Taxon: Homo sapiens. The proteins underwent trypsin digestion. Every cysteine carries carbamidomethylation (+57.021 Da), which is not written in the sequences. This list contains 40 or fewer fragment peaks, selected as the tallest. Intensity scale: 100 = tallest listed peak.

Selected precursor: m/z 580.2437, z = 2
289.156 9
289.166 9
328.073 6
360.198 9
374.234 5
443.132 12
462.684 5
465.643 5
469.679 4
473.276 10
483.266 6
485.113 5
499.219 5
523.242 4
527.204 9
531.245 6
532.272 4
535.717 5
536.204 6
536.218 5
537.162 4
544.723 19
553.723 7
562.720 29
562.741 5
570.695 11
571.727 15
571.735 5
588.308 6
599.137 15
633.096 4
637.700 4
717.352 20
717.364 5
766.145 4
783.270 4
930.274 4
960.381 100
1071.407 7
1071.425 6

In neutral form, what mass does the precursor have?
Using (m/z − 1.00728) × 2, the mass is 1158.473 Da.

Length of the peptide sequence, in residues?
The peptide is 9 residues long.

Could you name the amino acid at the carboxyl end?
The residue is arginine (R).

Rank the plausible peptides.
AQY(+79.97)EDIANR - 0.99

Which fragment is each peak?
- 360.198: y3
- 443.132: b3
- 535.717: y8-H2O++
- 536.204: y8-NH3++
- 536.218: y8-H2O++ isotope
- 544.723: y8++
- 571.727: p-NH3++
- 588.308: y5
- 717.352: y6
- 960.381: y7
- 1071.407: y8-NH3